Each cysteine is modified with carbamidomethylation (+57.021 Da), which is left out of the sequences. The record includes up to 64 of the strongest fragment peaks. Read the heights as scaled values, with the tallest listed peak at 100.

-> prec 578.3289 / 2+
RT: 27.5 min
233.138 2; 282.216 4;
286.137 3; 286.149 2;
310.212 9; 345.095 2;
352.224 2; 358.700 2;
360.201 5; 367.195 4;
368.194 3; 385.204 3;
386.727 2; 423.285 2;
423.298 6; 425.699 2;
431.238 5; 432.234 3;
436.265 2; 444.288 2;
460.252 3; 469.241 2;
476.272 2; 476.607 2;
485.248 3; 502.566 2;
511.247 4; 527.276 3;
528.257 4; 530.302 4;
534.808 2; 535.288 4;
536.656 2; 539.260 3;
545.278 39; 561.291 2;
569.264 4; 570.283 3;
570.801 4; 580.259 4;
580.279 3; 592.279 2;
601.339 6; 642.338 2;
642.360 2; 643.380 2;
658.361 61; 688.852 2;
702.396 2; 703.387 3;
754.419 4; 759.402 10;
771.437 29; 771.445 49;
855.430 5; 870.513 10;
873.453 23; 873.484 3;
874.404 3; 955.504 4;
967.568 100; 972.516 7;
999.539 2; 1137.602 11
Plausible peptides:
1. STPVILNAGQR (0.99)
Modifications: none | Chemical formula: C49H86N16O16 | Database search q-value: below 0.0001 | Protein match: FecR family protein (CCNA_02791, A0A0H3CBH1) | Location: 246-256 | Organism: Caulobacter vibrioides | Precursor neutral mass: 1154.643 Da
Ions assigned:
  360.201 y3+
  431.238 y4+
  545.278 y5+
  658.361 y6+
  771.445 y7+
  870.513 y8+
  967.568 y9+
  534.808 y10++
  286.137 b3+
  385.204 b4+
  286.149 y2-NH3+
  528.257 y5-NH3+
  754.419 y7-NH3+
  367.195 b4-H2O+
  310.212 int(PVI)
  423.298 int(PVIL)

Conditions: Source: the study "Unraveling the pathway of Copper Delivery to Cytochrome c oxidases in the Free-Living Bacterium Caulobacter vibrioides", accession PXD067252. The biological source of the sample is Caulobacter vibrioides NA1000. Conditions of this sample: strain: NA1000; material: whole cells. The sample was digested using trypsin. MS used: timsTOF Pro.